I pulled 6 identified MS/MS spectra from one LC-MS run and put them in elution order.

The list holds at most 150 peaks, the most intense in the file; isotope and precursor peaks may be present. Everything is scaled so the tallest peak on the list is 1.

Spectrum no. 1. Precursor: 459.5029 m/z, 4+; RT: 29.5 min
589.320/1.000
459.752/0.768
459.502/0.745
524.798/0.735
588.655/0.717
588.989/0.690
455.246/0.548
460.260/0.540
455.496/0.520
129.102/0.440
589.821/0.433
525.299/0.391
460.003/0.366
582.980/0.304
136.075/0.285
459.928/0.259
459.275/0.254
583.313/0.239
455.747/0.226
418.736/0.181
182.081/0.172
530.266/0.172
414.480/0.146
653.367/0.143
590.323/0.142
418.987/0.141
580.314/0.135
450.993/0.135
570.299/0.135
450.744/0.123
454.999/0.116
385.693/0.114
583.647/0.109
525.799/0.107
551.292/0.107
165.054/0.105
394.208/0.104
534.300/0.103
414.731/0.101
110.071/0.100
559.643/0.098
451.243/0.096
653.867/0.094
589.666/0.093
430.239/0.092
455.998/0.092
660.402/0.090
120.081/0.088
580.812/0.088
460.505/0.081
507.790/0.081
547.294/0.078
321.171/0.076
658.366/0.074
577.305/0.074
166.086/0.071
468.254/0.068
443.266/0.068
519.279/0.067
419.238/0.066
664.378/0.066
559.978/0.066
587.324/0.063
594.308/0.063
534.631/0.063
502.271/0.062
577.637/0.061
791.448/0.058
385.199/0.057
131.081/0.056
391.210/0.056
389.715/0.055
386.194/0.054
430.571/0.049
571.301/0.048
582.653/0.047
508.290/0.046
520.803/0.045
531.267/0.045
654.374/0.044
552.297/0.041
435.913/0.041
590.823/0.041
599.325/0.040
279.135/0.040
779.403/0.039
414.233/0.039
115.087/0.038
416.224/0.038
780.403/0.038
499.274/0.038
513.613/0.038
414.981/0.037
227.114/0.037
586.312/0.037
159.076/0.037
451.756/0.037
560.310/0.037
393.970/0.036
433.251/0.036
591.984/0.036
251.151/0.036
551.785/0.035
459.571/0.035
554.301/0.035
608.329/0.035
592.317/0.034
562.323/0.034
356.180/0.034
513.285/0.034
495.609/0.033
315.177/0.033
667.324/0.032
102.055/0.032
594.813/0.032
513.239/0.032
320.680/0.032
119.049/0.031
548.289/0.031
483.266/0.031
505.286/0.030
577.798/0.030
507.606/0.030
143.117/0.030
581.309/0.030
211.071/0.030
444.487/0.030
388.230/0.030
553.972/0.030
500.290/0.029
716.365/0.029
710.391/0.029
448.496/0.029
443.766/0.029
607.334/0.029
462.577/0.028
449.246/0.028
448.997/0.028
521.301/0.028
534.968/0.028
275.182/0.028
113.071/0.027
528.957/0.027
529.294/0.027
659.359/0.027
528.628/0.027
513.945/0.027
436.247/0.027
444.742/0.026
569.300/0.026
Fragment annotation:
y1 +Y 182.081
y4 +NRV 551.292
y5 +I 664.378
y6 +D 779.403
y7²⁺ +R 468.254
y8²⁺ +I 524.798
y9²⁺ +E 589.320
y10²⁺ +K 653.367
y10³⁺ 435.913
y11²⁺ +N 710.391
y12³⁺ +T 507.606
y13³⁺ +R 559.643
y14³⁺ +S 588.655
b2 +AS 159.076
b3 +R 315.177
b4 +T 416.224
b5 +N 530.266
b6 +K 658.366
b7²⁺ +E 394.208
b8²⁺ +I 450.744
b10²⁺ +RD 586.312
b10³⁺ 391.210
y3-H2O 419.238
y9-H2O²⁺ 580.314
b5-NH3 513.239
b6-H2O²⁺ 320.680
b6-NH3²⁺ 321.171
b7-H2O²⁺ 385.199
b7-NH3²⁺ 385.693
b10-H2O²⁺ 577.305
b10-NH3²⁺ 577.798
a2 131.081
a4 388.230
a5 502.271
precursor-H2O⁴⁺ 454.999
precursor-NH3⁴⁺ 455.246
precursor⁴⁺ 459.502
int RTNK 500.290
immonium E 102.055
immonium Y 136.075
b7-NH3²⁺ iso1 386.194
y10³⁺ iso1 436.247
b8²⁺ iso1 451.243
precursor-NH3⁴⁺ iso1 455.496
precursor-NH3⁴⁺ iso2 455.747
precursor-NH3⁴⁺ iso3 455.998
precursor⁴⁺ iso1 459.752
precursor⁴⁺ iso2 460.003
y8²⁺ iso1 525.299
y8²⁺ iso2 525.799
b5 iso1 531.267
y4 iso1 552.297
y13³⁺ iso1 559.978
y13³⁺ iso2 560.310
y9-H2O²⁺ iso1 580.812
y9-H2O²⁺ iso2 581.309
y14³⁺ iso1 588.989
y9²⁺ iso1 589.821
y9²⁺ iso2 590.323
y9²⁺ iso3 590.823
y10²⁺ iso1 653.867
y10²⁺ iso2 654.374
y6 iso1 780.403
Rank 1: ASRTNKEIRDINRVY
Reliability: almost certain
Molecular formula: C77H131N27O25 | Theoretical neutral mass: 1833.9809 Da | Protein match: Annexin A1 (ANXA1, P04083) | Taxon: Homo sapiens

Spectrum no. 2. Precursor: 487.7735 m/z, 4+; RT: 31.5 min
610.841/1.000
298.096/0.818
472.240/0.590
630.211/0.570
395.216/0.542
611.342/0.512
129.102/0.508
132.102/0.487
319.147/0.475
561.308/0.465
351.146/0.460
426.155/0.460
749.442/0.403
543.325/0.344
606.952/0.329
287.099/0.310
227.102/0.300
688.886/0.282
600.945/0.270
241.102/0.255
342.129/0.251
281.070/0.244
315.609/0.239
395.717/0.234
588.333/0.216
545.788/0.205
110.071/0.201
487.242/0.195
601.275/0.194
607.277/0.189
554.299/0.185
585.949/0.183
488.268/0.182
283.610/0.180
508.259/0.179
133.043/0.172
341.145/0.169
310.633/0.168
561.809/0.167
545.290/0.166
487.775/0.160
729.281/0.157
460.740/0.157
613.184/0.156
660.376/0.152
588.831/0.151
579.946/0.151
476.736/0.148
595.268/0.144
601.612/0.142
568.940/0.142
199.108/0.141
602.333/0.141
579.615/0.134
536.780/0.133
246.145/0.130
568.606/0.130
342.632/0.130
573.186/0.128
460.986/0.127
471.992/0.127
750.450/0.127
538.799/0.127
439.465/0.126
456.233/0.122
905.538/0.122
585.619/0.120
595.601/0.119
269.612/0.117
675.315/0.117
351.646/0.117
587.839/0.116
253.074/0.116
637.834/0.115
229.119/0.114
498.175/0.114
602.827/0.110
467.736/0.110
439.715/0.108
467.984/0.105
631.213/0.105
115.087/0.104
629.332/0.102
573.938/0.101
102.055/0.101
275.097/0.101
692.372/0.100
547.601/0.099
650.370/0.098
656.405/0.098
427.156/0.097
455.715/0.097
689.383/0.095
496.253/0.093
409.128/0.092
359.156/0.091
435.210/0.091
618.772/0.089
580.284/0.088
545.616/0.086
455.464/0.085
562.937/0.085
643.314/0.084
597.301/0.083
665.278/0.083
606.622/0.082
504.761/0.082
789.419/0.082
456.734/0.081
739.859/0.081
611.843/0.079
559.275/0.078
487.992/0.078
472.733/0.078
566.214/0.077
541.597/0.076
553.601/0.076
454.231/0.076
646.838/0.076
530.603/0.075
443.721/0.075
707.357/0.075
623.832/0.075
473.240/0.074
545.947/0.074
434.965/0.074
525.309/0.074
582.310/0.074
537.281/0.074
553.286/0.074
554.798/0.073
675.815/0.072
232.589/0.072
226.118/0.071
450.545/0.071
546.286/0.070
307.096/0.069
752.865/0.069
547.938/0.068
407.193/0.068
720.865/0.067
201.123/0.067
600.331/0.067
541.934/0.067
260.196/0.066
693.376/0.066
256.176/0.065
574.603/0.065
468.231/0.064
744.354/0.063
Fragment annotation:
y1 +L 132.102
y2 +K 260.196
y11²⁺ 646.838
b2 +RV 256.176
b5 +ISS 543.325
b6 +I 656.405
y11-H2O²⁺ 637.834
b5-H2O 525.309
precursor⁴⁺ 487.775
immonium E 102.055
Rank 1: RVISSIEQKTDTSDKKL
Reliability: highly likely
Molecular formula: C82H146N24O30 | Theoretical neutral mass: 1947.0637 Da | Protein match: 14-3-3 protein theta (YWHAQ, P27348) | Taxon: Homo sapiens

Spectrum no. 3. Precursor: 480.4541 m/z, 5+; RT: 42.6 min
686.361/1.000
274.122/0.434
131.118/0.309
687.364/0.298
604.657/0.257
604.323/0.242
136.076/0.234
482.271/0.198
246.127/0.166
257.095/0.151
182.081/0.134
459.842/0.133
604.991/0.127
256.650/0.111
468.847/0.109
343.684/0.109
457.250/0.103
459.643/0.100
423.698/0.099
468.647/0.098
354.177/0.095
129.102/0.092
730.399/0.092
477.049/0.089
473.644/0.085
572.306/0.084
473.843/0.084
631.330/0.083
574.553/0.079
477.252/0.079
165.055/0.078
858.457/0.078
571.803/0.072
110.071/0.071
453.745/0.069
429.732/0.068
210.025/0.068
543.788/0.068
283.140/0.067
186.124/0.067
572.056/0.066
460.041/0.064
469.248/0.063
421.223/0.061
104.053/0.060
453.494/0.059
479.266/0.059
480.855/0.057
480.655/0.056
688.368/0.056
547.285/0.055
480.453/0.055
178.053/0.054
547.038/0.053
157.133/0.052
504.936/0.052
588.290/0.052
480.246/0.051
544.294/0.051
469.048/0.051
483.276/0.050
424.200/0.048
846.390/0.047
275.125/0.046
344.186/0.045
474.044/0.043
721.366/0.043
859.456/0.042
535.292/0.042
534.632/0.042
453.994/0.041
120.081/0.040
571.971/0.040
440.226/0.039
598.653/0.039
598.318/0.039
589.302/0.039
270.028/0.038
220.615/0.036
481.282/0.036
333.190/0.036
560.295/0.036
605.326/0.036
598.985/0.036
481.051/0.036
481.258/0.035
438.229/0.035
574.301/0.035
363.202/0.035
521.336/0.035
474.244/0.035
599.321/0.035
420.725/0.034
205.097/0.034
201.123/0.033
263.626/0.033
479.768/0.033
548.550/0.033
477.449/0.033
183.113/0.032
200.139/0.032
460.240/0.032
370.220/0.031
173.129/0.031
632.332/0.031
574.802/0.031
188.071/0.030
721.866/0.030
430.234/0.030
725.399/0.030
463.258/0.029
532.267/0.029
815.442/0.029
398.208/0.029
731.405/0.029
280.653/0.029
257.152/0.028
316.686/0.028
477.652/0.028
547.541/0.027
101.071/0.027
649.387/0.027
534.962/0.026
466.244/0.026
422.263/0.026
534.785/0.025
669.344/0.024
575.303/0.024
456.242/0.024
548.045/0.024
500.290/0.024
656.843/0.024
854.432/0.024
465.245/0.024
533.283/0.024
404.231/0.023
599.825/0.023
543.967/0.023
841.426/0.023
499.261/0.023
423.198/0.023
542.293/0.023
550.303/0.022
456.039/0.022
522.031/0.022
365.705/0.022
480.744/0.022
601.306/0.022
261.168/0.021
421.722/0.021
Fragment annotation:
y1 +Y 182.081
y4 +RGH 532.267
y5 +V 631.330
y6 +V 730.399
y6²⁺ 365.705
y7 +Q 858.457
y7²⁺ 429.732
y9²⁺ +EV 543.788
y10²⁺ +D 601.306
y14³⁺ 571.971
y15³⁺ +P 604.323
b3 +NVR 370.220
b4 +S 457.250
b5 +M 588.290
b11²⁺ 656.843
b11³⁺ 438.229
b12²⁺ +E 721.366
y7-NH3 841.426
y7-NH3²⁺ 421.223
y9-H2O²⁺ 534.785
b4-NH3 440.226
b4-NH3²⁺ 220.615
a2 186.124
a5 560.295
precursor-NH3⁵⁺ 477.049
precursor⁵⁺ 480.453
int EVQV 456.242
immonium Q 101.071
immonium M 104.053
immonium H 110.071
immonium Y 136.076
y7-NH3²⁺ iso1 421.722
y7²⁺ iso1 430.234
precursor-NH3⁵⁺ iso1 477.252
precursor-NH3⁵⁺ iso2 477.449
precursor-NH3⁵⁺ iso3 477.652
precursor⁵⁺ iso1 480.655
precursor⁵⁺ iso2 480.855
y9²⁺ iso1 544.294
y15³⁺ iso1 604.657
y15³⁺ iso2 604.991
y15³⁺ iso3 605.326
y5 iso1 632.332
b12²⁺ iso1 721.866
y6 iso1 731.405
y7 iso1 859.456
Rank 1: NVRSMPIRKDDEVQVVRGHY
Reliability: almost certain
Molecular formula: C102H168N34O31S | Theoretical neutral mass: 2397.2335 Da

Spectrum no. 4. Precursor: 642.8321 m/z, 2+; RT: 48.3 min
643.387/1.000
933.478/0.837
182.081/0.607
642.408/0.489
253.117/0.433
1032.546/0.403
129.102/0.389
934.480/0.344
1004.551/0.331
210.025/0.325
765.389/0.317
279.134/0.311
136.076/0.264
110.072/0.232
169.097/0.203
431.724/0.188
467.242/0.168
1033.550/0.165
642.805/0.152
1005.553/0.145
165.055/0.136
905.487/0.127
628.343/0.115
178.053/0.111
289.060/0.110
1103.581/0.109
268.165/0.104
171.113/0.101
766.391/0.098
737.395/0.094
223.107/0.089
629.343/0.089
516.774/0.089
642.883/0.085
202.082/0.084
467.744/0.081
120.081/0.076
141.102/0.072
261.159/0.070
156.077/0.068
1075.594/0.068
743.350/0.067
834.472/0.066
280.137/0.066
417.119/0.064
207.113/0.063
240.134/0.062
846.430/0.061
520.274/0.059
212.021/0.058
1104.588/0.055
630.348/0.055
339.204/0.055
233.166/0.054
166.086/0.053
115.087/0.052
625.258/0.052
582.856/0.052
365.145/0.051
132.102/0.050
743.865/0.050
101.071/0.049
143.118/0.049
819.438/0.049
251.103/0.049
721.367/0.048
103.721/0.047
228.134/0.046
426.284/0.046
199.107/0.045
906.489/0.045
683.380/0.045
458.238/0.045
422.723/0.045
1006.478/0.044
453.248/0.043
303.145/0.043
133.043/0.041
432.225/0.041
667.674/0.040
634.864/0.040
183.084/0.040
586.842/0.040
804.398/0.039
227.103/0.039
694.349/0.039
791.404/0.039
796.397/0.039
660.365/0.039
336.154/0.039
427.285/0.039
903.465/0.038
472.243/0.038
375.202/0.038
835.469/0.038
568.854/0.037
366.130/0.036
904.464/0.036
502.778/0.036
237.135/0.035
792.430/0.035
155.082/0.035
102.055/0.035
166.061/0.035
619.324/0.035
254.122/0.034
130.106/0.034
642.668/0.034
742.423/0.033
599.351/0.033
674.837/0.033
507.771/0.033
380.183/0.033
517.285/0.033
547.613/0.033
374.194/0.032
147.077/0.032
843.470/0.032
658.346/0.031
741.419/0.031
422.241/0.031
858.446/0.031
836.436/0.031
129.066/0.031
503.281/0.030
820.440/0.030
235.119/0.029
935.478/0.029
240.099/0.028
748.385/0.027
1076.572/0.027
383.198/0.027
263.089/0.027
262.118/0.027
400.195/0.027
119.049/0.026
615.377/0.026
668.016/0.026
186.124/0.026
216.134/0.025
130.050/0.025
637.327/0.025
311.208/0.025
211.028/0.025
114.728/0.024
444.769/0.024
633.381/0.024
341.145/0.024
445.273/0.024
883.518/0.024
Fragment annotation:
y1 +Y 182.081
y2 +A 253.117
y5 +PAV 520.274
b2 +SY 251.103
b6 694.349
b7 +A 765.389
b7²⁺ 383.198
b8²⁺ +P 431.724
b9 +A 933.478
b9²⁺ 467.242
b10 +V 1032.546
b10²⁺ 516.774
b11 +A 1103.581
b7-H2O²⁺ 374.194
b8-H2O²⁺ 422.723
b9-H2O²⁺ 458.238
b10-H2O²⁺ 507.771
a2 223.107
a7 737.395
a9 905.487
a10 1004.551
a11 1075.594
int APA 240.134
int PAV 268.165
int APAV 339.204
immonium Y 136.076
y1 iso1 183.084
y2 iso1 254.122
b8²⁺ iso1 432.225
b9²⁺ iso1 467.744
b7 iso1 766.391
a9 iso1 906.489
b9 iso1 934.480
b9 iso2 935.478
a10 iso1 1005.553
b10 iso1 1033.550
b11 iso1 1104.588
Rank 1: SYVRSTAPAVAY
Reliability: almost certain
Molecular formula: C58H89N15O18 | Theoretical neutral mass: 1283.6510 Da | Protein match: Zinc finger RNA-binding protein (ZFR, Q96KR1) | Taxon: Homo sapiens

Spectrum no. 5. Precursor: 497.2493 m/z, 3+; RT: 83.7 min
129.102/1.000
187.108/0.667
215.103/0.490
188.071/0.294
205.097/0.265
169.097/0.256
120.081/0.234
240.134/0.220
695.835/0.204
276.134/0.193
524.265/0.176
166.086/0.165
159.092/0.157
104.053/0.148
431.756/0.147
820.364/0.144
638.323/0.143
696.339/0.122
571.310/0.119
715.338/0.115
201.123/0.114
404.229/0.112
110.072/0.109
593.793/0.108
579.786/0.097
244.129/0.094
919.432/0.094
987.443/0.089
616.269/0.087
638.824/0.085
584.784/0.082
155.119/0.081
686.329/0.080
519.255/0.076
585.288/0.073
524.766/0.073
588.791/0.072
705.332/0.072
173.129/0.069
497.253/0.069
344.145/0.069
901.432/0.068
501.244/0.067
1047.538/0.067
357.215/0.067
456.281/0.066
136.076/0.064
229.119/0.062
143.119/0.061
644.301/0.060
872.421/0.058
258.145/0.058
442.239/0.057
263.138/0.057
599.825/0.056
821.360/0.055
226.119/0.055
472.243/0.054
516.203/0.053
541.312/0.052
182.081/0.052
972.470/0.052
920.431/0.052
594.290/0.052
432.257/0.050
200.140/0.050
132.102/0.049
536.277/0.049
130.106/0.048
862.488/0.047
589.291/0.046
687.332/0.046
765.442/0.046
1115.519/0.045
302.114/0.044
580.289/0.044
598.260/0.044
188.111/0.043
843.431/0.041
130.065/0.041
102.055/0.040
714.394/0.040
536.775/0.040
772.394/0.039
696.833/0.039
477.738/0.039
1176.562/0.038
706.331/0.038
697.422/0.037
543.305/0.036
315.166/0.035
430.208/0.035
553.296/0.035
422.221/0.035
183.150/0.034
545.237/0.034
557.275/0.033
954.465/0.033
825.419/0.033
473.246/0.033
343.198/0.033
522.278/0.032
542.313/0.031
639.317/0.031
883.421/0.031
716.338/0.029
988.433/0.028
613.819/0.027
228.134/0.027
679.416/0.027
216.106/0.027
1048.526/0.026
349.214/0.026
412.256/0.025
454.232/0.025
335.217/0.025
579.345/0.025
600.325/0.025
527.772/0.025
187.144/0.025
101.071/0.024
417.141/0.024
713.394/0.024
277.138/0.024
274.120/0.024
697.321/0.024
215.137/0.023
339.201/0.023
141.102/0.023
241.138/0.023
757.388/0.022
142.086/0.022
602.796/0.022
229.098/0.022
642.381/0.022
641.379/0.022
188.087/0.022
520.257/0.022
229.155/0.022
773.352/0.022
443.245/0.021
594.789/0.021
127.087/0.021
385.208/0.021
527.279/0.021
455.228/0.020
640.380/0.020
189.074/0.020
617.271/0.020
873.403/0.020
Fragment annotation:
y1 +W 205.097
y2 +A 276.134
y3 +K 404.229
y4 +D 519.255
y5 +W 705.332
y6 +D 820.364
y7 +V 919.432
y8 +K 1047.538
y8²⁺ 524.265
y9 +E 1176.562
y9²⁺ 588.791
y10²⁺ +V 638.323
y11²⁺ +D 695.835
b2 +VD 215.103
b5 +VEK 571.310
y4-H2O 501.244
y9-H2O²⁺ 579.786
b5-H2O 553.296
b8-NH3 954.465
b8-NH3²⁺ 477.738
a2 187.108
int DKA 315.166
int VEK-H2O 339.201
int KVD 343.198
int DVE 344.145
int VEK 357.215
int DWD 417.141
int WDK 430.208
int VEKV 456.281
int DVEK 472.243
int DWDK 545.237
immonium E 102.055
immonium W 159.092
b2 iso1 216.106
y2 iso1 277.138
int DVEK iso1 473.246
y4 iso1 520.257
y8²⁺ iso1 524.766
y9-H2O²⁺ iso1 580.289
y9²⁺ iso1 589.291
y10²⁺ iso1 638.824
y11²⁺ iso1 696.339
y5 iso1 706.331
y6 iso1 821.360
y7 iso1 920.431
Rank 1: VDVEKVDWDKAW
Reliability: almost certain
Molecular formula: C69H100N16O21 | Theoretical neutral mass: 1488.7249 Da | Protein match: Glycogen phosphorylase, brain form (PYGB, P11216) | Taxon: Homo sapiens

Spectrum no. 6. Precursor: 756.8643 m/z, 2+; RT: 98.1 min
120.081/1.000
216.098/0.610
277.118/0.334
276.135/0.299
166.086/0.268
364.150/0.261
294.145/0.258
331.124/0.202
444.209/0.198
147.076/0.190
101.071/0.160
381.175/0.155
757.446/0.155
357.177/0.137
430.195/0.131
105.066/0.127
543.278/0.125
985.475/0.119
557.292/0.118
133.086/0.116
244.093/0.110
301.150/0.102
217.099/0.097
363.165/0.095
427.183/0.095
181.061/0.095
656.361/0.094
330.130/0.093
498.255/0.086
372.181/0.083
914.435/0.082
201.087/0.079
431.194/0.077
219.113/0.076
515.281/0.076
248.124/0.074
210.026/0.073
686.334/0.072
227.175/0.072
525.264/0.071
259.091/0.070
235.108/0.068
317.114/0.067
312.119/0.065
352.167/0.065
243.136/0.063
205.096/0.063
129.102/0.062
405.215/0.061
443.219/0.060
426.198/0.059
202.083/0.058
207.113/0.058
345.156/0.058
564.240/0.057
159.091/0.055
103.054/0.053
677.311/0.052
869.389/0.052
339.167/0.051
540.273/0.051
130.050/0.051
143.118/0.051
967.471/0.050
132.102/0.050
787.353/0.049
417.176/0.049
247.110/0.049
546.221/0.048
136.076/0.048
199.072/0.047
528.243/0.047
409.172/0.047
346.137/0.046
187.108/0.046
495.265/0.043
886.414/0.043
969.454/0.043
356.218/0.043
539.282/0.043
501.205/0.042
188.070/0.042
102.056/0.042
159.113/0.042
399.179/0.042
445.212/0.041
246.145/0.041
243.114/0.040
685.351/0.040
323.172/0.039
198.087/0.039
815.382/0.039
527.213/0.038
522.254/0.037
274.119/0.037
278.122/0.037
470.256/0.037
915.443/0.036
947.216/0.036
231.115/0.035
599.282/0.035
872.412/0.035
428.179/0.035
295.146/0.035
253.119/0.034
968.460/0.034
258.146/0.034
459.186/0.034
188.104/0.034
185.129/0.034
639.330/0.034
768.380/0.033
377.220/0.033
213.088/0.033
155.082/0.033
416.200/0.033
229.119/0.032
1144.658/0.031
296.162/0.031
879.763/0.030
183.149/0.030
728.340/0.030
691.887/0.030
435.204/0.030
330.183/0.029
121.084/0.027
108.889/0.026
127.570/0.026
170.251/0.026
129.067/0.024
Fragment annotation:
y1 +F 166.086
y2 +Q 294.145
y3 +S 381.175
y4 +F 528.243
y5 +A 599.282
b2 +VS 187.108
b3 +N 301.150
b4 +E 430.195
b5 +L 543.278
b6 +L 656.361
b8 +EE 914.435
b9 +A 985.475
y2-H2O 276.135
y2-NH3 277.118
y3-H2O 363.165
y3-NH3 364.150
b5-H2O 525.264
b6-NH3 639.330
b7-NH3 768.380
b9-H2O 967.471
b9-NH3 968.460
a2 159.113
a5 515.281
int EEA-H2O 312.119
int EEA 330.130
int SNE 331.124
int NEL-H2O 339.167
int ELL 356.218
int NEL 357.177
int SNEL 444.209
immonium Q 101.071
immonium E 102.056
immonium F 120.081
immonium F iso1 121.084
y2-NH3 iso1 278.122
y2 iso1 295.146
b4 iso1 431.194
int SNEL iso1 445.212
b8 iso1 915.443
Rank 1: VSNELLEEAFSQF
Reliability: almost certain
Molecular formula: C68H101N15O24 | Theoretical neutral mass: 1511.7144 Da | Protein match: Splicing factor, proline- and glutamine-rich (SFPQ, P23246) | Taxon: Homo sapiens

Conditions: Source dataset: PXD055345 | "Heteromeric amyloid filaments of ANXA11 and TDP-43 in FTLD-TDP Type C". Sample from Homo sapiens. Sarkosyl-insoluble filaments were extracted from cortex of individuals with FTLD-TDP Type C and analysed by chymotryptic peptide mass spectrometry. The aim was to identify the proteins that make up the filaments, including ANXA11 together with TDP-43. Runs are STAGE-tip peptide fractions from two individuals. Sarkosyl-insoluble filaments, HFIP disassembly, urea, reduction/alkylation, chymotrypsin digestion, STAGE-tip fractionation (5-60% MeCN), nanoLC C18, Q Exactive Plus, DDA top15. The sample: material: prefrontal cortex, sarkosyl-insoluble filament extract; clinical group: FTLD-TDP type C; extract: sarkosyl-insoluble, chymotrypsin digest; fraction: 3. The proteins had been digested by chymotrypsin. MS instrument: Q Exactive Plus | fragmentation: HCD.